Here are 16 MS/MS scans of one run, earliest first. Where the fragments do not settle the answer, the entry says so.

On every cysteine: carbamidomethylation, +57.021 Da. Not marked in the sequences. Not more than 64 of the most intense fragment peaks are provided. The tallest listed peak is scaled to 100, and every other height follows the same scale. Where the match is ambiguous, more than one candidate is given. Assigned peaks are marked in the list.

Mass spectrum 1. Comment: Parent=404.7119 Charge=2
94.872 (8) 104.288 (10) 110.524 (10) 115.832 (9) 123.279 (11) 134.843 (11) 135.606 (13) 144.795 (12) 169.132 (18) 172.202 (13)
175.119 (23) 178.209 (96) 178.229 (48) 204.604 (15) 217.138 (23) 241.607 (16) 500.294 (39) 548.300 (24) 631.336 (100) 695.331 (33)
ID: unknown

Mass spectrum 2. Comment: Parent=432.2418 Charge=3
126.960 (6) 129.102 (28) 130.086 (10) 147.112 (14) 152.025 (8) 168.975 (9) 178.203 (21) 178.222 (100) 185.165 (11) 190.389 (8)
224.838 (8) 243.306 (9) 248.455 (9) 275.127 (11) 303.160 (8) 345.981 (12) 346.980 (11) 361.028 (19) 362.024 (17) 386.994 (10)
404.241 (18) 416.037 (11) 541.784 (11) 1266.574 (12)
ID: no confident match

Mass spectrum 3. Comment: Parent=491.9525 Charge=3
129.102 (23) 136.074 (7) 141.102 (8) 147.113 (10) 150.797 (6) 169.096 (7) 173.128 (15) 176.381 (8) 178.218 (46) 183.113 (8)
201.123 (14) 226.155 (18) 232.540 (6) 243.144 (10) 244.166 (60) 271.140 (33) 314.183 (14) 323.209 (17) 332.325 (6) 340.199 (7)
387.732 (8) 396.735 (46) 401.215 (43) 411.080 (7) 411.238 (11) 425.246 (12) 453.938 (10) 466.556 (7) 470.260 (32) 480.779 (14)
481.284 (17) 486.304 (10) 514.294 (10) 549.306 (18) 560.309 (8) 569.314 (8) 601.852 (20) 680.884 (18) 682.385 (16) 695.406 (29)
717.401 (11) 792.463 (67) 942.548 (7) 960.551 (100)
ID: no confident match

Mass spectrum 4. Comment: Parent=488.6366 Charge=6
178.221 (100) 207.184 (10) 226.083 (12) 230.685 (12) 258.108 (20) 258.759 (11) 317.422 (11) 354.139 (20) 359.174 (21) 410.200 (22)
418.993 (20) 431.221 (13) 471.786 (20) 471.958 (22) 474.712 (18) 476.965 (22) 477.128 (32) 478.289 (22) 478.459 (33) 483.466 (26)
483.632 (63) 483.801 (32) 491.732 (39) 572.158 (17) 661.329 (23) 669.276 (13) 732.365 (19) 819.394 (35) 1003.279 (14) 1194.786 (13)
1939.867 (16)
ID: not identified

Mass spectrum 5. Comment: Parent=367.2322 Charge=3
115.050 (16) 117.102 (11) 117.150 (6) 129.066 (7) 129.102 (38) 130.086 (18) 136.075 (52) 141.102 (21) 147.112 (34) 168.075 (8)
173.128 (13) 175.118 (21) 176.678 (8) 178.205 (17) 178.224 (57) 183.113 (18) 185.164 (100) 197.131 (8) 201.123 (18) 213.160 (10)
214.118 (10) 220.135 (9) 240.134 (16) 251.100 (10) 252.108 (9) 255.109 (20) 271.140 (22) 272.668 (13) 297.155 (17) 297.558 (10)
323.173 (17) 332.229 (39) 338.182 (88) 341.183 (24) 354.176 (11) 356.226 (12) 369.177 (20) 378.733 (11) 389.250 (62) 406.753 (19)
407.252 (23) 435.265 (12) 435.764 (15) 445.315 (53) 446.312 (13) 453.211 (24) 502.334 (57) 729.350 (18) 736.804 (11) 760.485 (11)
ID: none found

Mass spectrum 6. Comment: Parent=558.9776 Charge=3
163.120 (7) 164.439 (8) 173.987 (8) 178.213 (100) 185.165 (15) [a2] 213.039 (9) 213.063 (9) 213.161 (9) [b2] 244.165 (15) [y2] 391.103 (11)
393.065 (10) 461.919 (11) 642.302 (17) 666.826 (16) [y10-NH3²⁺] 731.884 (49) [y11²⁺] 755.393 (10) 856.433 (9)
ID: LVIQDK[GG]NKYNTPK
ID confidence: 0.30
Other candidates: LVIQDKNK[GG]YNTPK - 0.30
Too few site-determining ions to place the modification firmly.

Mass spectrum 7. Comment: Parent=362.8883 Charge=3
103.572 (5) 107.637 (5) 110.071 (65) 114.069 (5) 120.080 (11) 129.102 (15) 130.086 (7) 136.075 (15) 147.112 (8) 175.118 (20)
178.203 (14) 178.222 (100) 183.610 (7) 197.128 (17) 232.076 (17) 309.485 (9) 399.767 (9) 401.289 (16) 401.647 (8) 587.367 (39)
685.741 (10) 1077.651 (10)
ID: no reliable match

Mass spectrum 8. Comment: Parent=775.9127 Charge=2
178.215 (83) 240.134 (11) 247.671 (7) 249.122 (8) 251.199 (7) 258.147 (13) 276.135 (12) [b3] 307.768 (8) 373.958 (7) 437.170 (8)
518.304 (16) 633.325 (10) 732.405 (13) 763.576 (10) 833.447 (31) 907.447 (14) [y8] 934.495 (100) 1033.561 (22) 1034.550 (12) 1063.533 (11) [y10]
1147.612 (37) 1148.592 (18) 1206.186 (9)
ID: GFALVGVGSEASSK[GG]K
ID confidence: 0.55
Other candidates: GFALVGVGSEASSKK[GG] - 0.05
Too few site-determining ions to place the modification firmly.

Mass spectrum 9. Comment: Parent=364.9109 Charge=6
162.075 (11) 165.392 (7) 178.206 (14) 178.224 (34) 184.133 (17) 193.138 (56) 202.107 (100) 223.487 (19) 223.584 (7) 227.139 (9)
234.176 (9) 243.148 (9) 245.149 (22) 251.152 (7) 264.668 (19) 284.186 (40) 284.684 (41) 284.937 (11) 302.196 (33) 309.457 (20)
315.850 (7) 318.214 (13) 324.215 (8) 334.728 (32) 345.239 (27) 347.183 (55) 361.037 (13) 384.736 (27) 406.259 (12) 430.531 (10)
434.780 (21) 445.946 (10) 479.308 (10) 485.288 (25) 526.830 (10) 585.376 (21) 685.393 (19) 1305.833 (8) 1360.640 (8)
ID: unassigned

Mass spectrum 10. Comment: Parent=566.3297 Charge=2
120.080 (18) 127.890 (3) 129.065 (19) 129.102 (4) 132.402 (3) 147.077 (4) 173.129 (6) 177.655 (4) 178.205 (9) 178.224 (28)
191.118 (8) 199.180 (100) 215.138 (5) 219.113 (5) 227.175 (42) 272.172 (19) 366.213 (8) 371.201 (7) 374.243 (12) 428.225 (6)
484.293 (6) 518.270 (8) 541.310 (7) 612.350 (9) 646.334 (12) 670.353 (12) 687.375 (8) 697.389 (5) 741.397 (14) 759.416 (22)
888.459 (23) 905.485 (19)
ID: no peptide assigned

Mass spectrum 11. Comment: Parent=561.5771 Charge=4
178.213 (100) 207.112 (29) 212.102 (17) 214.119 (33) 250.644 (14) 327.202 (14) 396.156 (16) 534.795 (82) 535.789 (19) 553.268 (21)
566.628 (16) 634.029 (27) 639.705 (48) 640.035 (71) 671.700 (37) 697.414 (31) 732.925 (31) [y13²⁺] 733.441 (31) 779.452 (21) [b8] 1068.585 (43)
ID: QGGLGPIRIPLLSDLTHQISK
ID confidence: 0.40
Other candidates: -

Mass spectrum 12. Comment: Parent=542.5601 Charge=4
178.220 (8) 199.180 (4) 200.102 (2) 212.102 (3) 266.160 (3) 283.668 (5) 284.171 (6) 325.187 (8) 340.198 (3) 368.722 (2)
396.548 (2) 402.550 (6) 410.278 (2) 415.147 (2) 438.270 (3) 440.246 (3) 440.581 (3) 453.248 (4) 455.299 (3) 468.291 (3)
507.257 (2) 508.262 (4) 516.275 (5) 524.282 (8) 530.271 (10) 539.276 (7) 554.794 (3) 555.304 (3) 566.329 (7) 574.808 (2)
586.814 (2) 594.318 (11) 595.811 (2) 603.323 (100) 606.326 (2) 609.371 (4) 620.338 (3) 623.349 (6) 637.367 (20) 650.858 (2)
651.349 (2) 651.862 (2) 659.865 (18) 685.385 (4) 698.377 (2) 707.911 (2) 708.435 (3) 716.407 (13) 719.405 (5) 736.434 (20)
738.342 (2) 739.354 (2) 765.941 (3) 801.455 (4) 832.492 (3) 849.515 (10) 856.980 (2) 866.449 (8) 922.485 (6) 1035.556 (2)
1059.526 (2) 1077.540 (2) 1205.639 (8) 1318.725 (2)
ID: none found

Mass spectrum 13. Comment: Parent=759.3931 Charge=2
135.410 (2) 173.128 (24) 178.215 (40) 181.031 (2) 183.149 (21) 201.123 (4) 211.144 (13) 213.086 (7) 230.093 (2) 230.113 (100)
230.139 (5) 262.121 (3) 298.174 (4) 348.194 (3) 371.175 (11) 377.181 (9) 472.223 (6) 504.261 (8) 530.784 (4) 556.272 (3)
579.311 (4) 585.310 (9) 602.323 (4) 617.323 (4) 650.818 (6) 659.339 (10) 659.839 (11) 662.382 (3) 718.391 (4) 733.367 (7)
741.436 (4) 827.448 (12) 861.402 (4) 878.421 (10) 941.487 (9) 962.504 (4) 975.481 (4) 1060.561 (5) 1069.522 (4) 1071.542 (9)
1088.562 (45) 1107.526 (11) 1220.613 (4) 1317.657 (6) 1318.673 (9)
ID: none found

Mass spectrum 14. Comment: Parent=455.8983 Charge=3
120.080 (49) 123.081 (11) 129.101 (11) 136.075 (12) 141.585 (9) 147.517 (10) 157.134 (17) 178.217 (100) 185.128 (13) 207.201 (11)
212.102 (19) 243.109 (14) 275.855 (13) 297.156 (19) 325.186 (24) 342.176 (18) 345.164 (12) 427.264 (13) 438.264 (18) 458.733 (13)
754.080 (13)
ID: no confident match

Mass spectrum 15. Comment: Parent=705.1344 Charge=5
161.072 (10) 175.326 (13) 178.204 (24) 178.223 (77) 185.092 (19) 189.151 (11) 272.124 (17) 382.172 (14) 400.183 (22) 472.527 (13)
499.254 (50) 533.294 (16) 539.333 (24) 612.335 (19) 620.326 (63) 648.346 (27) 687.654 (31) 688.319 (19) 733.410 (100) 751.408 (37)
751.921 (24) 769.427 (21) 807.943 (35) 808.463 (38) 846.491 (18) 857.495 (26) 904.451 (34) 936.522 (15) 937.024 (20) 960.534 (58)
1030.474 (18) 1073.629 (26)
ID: no confident match

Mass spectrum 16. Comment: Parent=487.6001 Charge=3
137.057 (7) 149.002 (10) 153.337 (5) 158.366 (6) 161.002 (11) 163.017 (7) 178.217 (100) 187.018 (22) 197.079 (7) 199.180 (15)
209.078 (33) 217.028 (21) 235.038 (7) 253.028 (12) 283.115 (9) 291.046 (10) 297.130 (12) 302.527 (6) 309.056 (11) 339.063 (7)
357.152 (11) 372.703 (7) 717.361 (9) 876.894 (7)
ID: not identified

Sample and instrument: Origin (species): Homo sapiens. Sample details: strain: HEK293T; material: cells; extract: K-ε-GG ubiquitin remnant peptide enrichment. Protease for the digest: trypsin. The mass spectrometer used was Orbitrap Fusion Lumos, with HCD as the fragmentation method.